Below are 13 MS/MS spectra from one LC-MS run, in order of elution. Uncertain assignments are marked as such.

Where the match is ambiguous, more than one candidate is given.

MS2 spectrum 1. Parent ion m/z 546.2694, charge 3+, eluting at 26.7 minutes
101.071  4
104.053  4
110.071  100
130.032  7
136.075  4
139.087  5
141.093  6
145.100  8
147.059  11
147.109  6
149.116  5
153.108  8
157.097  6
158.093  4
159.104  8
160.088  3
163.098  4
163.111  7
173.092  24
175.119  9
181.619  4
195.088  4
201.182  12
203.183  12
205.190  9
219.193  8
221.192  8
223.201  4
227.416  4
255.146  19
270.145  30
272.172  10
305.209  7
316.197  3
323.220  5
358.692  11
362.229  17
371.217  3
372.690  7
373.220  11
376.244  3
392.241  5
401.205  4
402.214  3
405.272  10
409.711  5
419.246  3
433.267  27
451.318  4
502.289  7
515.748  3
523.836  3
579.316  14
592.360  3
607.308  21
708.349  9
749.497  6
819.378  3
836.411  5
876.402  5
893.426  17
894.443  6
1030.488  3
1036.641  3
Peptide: (itraq8)-GAC(pam)HGQTGMFPR [0.75]
Marked peaks:
101.071  immonium Q
104.053  immonium M
110.071  immonium H
158.093  y1-17
175.119  y1
195.088  int HG
255.146  y2-17
272.172  y2
362.229  b1
372.690  b4^2
401.205  b5^2
402.214  y3-17
405.272  a2
419.246  y3
433.267  b2
515.748  b7^2
579.316  a3
607.308  b3
708.349  y6
819.378  y7-17
836.411  y7
876.402  y8-17
893.426  y8
1030.488  b7

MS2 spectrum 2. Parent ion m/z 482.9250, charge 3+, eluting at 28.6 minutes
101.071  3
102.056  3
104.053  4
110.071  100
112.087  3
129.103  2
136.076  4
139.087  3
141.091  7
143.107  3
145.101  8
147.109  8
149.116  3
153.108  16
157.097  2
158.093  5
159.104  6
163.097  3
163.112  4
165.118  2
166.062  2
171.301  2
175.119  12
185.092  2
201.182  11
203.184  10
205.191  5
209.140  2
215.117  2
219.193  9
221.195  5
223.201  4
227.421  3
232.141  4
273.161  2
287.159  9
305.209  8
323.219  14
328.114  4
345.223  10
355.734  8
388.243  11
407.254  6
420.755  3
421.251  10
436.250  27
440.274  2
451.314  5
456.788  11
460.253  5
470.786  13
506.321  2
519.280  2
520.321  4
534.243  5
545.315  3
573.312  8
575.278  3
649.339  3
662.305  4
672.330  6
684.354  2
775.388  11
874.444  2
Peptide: (itraq8)-MHVLQC(pam)QGR [0.75]
Marked peaks:
101.071  immonium Q
104.053  immonium M
110.071  immonium H
112.087  immonium R-17
158.093  y1-17
175.119  y1
215.117  y2-17
232.141  y2
287.159  b2^2
436.250  b1
534.243  y4
545.315  a2
573.312  b2
662.305  y5
775.388  y6

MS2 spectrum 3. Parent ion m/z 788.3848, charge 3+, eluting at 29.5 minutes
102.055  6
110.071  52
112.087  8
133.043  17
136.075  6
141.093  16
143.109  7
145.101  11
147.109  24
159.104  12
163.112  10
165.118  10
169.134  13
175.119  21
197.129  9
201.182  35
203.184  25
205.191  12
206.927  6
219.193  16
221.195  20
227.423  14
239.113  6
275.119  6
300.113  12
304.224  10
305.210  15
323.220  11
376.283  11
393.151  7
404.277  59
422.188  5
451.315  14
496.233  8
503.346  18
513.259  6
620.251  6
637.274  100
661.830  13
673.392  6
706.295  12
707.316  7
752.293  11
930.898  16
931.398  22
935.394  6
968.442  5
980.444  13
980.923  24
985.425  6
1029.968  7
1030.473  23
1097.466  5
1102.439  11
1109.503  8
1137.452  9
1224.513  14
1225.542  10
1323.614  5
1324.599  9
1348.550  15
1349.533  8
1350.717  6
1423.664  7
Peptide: (itraq8)-VVPVC(cam)RPNPC(cam)QN(deam)GGTC(cam)SR [0.70]
Marked peaks:
112.087  immonium R-17
133.043  immonium C(cam)
175.119  y1
376.283  a1
404.277  b1
422.188  y3
503.346  b2
513.259  int PVC(cam)R
620.251  y6-17
637.274  y6
752.293  y7
930.898  y16^2
931.398  y16^2+i
980.444  y17^2
1137.452  y10
1348.550  y12

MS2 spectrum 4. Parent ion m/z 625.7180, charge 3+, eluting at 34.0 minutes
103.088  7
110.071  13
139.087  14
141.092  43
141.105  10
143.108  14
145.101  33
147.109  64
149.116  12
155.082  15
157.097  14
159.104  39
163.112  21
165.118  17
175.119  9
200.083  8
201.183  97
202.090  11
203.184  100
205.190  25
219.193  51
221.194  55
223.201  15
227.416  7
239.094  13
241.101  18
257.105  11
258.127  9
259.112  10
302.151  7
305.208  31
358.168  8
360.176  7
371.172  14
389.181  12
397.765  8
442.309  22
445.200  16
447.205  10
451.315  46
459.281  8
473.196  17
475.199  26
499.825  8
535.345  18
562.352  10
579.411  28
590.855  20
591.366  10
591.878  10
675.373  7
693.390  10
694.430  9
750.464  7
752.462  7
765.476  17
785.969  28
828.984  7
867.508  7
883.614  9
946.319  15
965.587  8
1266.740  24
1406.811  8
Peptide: (itraq8)-PGFSIADK(itraq8)K(itraq8) [0.90]
Elemental formula: C65[13C]21H143N20[15N]3O22; Bond coverage: 6 of 8
Marked peaks:
305.208  intact tag
442.309  y2^2
451.315  y1
459.281  b2
499.825  y3^2
535.345  y4^2
591.878  y5^2
675.373  b4-18
693.390  b4
883.614  y2
1406.811  b8-18

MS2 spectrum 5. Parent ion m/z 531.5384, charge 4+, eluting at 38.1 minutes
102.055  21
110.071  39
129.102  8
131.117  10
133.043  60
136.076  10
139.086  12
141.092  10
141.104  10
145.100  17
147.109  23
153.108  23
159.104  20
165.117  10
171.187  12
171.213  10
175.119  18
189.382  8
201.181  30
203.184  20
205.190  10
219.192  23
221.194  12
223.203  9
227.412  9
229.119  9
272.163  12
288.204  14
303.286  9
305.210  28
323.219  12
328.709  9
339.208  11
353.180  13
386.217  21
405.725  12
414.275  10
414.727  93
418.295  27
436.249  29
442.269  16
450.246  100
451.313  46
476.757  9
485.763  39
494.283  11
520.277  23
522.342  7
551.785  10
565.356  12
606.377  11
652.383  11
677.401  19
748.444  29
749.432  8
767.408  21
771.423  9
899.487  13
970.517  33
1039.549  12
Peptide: (itraq8)-HTLDGAAC(cam)LLN(deam)SNK(itraq8) [0.90]
Elemental formula: C76[13C]14H151N25[15N]2O29S; Bond coverage: 11 of 13
Marked peaks:
110.071  immonium H
133.043  immonium C(cam)
229.119  int LD
272.163  b2^2
305.210  intact tag
328.709  b3^2
386.217  b4^2
405.725  b5-18^2
414.275  a1
414.727  b5^2
442.269  b1
450.246  b6^2
451.313  y1
476.757  b7-18^2
485.763  b7^2
565.356  y2
652.383  y3
767.408  y4
771.423  b4
899.487  b6
970.517  b7

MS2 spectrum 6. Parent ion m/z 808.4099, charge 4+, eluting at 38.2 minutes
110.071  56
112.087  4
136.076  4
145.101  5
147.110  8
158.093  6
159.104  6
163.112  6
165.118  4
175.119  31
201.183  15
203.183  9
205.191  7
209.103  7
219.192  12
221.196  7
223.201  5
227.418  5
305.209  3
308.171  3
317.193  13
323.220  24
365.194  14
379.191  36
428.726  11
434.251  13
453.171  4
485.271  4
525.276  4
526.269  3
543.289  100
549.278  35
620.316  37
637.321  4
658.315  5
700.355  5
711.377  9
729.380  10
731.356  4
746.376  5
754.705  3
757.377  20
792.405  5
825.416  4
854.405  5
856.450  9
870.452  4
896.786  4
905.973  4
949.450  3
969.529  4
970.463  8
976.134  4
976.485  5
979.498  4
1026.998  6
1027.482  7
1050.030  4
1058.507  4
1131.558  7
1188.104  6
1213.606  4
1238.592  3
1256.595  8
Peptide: (itraq8)-FREDAHVLYSSEAFPTNFRDPEAAR as its M+1 isotope [0.90]
Elemental formula: C137[13C]7H213N40[15N]O44; Bond coverage: 7 of 24; Organism: Capra hircus
Marked peaks:
110.071  immonium H
112.087  immonium R-17
136.076  immonium Y
158.093  y1-17
175.119  y1
209.103  int AH
308.171  int AHV
317.193  y3
453.171  int EDAH
525.276  y5-18
526.269  y5-17
543.289  y5
637.321  y11^2
658.315  y6
746.376  y13^2
854.405  y15^2
1026.998  y18-18^2
1027.482  y18-17^2
1058.507  y9-17
1238.592  y22-17^2
1256.595  y11-17

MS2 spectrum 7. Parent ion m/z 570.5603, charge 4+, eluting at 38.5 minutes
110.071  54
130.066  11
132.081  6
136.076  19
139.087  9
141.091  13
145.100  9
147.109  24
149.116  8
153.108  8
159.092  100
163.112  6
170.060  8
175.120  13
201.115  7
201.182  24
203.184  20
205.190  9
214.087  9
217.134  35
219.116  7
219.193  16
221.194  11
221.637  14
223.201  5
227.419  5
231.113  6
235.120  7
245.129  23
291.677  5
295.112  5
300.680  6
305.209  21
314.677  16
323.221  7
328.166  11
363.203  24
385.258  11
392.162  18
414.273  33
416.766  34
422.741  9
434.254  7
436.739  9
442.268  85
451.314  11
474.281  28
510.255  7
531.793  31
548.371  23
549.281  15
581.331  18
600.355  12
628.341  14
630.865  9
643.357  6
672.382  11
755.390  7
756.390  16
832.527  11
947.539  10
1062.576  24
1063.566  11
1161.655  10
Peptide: (itraq8)-HWPFM(ox)VVN(deam)DAGRPK(itraq8) [0.98]
Elemental formula: C90[13C]14H159N27[15N]2O26S; Bond coverage: 11 of 13
Marked peaks:
110.071  immonium H
159.092  immonium W
217.134  int PF-28
221.637  b1^2
245.129  int PF
305.209  intact tag
314.677  b2^2
363.203  b3^2
392.162  int PFM(ox)
414.273  a1
416.766  y5^2
436.739  b4^2
442.268  b1
451.314  y1
474.281  y6^2
510.255  b5^2
531.793  y7^2
548.371  y2
581.331  y8^2
600.355  a2
628.341  b2
630.865  y9^2
832.527  y5
947.539  y6
1062.576  y7
1161.655  y8

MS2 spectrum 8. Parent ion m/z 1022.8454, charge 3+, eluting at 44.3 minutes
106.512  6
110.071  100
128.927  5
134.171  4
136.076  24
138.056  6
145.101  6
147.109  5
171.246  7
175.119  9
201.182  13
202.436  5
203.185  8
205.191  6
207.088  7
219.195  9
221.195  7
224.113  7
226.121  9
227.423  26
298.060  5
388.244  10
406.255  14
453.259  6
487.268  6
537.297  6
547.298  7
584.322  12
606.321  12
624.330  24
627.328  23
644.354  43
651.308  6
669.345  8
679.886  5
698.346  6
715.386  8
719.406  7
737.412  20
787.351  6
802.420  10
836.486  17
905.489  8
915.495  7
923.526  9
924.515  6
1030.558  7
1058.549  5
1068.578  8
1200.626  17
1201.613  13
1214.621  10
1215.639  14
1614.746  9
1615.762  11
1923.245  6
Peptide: (itraq8)-TMSIVSYNHLGNNDGQNLSAPPQFR as its M+2 isotope [0.95]
Elemental formula: C125[13C]7H206N39[15N]O42S; Bond coverage: 16 of 24; Organism: Capra hircus
Marked peaks:
110.071  immonium H
136.076  immonium Y
175.119  y1
406.255  b1
537.297  b2
547.298  y4
606.321  b3-18
624.330  b3
627.328  y5-17
644.354  y5
669.345  b9^2
715.386  y6
719.406  b4-18
737.412  b4
802.420  y7
836.486  b5
905.489  b6-18
915.495  y8
923.526  b6
1068.578  b7-18
1200.626  b8
1214.621  y11
1614.746  y15
1615.762  y15+i

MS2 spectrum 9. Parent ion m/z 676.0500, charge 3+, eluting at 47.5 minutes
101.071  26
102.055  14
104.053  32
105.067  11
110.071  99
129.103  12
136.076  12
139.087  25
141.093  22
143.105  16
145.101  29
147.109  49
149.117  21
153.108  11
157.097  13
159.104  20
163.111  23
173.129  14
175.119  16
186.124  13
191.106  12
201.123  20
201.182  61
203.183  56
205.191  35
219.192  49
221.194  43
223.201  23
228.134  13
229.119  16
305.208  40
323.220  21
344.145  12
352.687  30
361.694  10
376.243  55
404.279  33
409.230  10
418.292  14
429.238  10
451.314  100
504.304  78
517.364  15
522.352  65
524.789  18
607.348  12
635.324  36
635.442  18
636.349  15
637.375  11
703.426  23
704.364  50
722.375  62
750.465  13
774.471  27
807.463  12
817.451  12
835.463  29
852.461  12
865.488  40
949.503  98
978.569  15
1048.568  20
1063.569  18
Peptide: (itraq8)-AQMSLNVLN(deam)DLAK(itraq8) [0.90]
Elemental formula: C74[13C]14H152N22[15N]2O27S; Bond coverage: 10 of 12
Marked peaks:
101.071  immonium Q
104.053  immonium M
305.208  intact tag
344.145  int LN(deam)D
376.243  b1
451.314  y1
504.304  b2
522.352  y2
607.348  a3
704.364  b4-18
722.375  b4
750.465  y4
807.463  a5
817.451  b5-18
835.463  b5
865.488  y5
949.503  b6
978.569  y6
1048.568  b7

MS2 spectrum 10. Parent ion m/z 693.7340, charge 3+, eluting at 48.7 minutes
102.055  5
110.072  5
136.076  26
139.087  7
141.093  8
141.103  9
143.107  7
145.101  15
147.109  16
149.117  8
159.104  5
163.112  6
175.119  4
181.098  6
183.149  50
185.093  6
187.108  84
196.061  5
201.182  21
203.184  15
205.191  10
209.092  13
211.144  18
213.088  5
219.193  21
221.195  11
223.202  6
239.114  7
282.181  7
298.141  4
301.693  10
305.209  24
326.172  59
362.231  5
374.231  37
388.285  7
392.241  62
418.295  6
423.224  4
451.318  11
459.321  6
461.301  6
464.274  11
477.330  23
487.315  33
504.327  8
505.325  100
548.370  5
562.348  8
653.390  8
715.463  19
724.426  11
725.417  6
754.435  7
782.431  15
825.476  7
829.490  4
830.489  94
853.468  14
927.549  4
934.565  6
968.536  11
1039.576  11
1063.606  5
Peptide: (itraq8)-SIPLDPIAGYK(itraq8)EPA [0.99]
Elemental formula: C82[13C]14H155N21[15N]2O27; Bond coverage: 8 of 13
Marked peaks:
102.055  immonium E
136.076  immonium Y
183.149  int IP-28
185.093  int DP-28
187.108  y2
211.144  int IP
213.088  int DP
282.181  int PIA
298.141  y3-18
305.209  intact tag
326.172  int PLD
392.241  b1
423.224  int PLDP
477.330  a2
487.315  b2-18
505.325  b2
562.348  int K(itraq8)E
653.390  int GYK(itraq8)
715.463  b4
724.426  int AGYK(itraq8)
725.417  int YK(itraq8)E
782.431  int GYK(itraq8)E
830.489  b5
927.549  b6
934.565  int PIAGYK(itraq8)
968.536  y6
1039.576  y7

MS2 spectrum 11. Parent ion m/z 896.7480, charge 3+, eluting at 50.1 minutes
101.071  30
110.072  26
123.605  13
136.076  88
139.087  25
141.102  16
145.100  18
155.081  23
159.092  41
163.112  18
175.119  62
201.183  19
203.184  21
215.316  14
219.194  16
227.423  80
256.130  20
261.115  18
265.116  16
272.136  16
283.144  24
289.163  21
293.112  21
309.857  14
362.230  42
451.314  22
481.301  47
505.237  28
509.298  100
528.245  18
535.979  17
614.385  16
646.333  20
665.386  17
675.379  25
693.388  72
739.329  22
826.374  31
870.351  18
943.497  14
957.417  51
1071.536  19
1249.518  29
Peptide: (itraq8)-GFPSPGTSGQAFYEMSSFSENR as its M+1 isotope [0.90]
Elemental formula: C111[13C]7H171N30[15N]O39S; Bond coverage: 10 of 21
Marked peaks:
101.071  immonium Q
136.076  immonium Y
155.081  int PG
175.119  y1
256.130  int PGT
272.136  y2-17
289.163  y2
293.112  int YE
362.230  b1
481.301  a2
505.237  y4
509.298  b2
528.245  int PGTSGQ
675.379  b4-18
693.388  b4
739.329  y6
826.374  y7
957.417  y8
1249.518  y10

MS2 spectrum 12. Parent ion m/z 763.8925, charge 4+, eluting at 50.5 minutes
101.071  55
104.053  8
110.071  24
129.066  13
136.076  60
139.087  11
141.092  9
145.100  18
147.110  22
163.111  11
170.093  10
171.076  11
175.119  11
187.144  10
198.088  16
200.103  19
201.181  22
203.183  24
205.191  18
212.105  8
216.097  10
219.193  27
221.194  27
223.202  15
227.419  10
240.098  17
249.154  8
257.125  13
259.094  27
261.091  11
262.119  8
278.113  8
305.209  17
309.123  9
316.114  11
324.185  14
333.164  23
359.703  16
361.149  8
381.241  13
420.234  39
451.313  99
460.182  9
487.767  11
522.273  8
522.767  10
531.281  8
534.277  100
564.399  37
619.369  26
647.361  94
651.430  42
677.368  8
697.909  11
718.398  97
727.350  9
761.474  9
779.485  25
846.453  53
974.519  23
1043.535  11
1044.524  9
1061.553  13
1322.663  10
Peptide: (itraq8)-DNLAQQSFNMEQANYTIQSLK(itraq8) as its M+1 isotope [0.45]; or (itraq8)-DNLAQQSFNMEQAN(deam)YTIQSLK(itraq8) [0.40]; or (itraq8)-DNLAQQSFNMEQ(deam)ANYTIQSLK(itraq8) [0.10]
Organism: Capra hircus
Marked peaks for the first candidate:
101.071  immonium Q
104.053  immonium M
136.076  immonium Y
216.097  int QS
262.119  int FN
278.113  int NY
305.209  intact tag
381.241  y4-18^2
420.234  b1
451.313  y1
460.182  int MEQA
534.277  b2
564.399  y2
619.369  a3
647.361  b3
651.430  y3
718.398  b4
761.474  y4-18
779.485  y4
846.453  b5
974.519  b6
1043.535  b7-18
1044.524  b7-17
1061.553  b7
1322.663  b9

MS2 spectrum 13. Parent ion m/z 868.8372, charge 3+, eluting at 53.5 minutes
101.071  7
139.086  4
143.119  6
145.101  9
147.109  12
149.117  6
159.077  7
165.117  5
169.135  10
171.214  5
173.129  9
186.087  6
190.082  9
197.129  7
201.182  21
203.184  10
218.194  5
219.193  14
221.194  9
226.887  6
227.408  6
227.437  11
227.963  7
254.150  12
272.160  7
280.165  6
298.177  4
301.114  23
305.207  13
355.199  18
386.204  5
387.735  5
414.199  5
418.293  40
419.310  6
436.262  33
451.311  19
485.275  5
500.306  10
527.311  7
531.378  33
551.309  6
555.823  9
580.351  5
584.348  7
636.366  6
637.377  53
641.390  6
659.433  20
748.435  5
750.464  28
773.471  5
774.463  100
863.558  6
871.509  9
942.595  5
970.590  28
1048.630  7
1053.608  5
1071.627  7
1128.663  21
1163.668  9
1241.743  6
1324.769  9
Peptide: (itraq8)-LIQDPVTGLTVN(deam)GQIIGEK(itraq8) [0.90]
Elemental formula: C102[13C]14H198N28[15N]2O36; Bond coverage: 16 of 18
Marked peaks:
101.071  immonium Q
159.077  int TG
169.135  int PV-28
186.087  int GQ
197.129  int PV
254.150  int TGL-18
272.160  int TGL
280.165  int PVT-18
298.177  int PVT
301.114  int N(deam)GQ
355.199  int PVTG
414.199  int N(deam)GQI
418.293  b1
451.311  y1
531.378  b2
580.351  y2
637.377  y3
659.433  b3
750.464  y4
774.463  b4
863.558  y5
871.509  b5
970.590  b6
1048.630  y7
1053.608  b7-18
1071.627  b7
1128.663  b8
1163.668  y8
1241.743  b9
1324.769  b10-18

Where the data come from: Source organism: Capra hircus. The sample: strain: Anhui white goat; material: ovary; itraq mix: prepubertal and pubertal ovaries. The digesting enzyme was trypsin. The measurements were made on Q Exactive HF.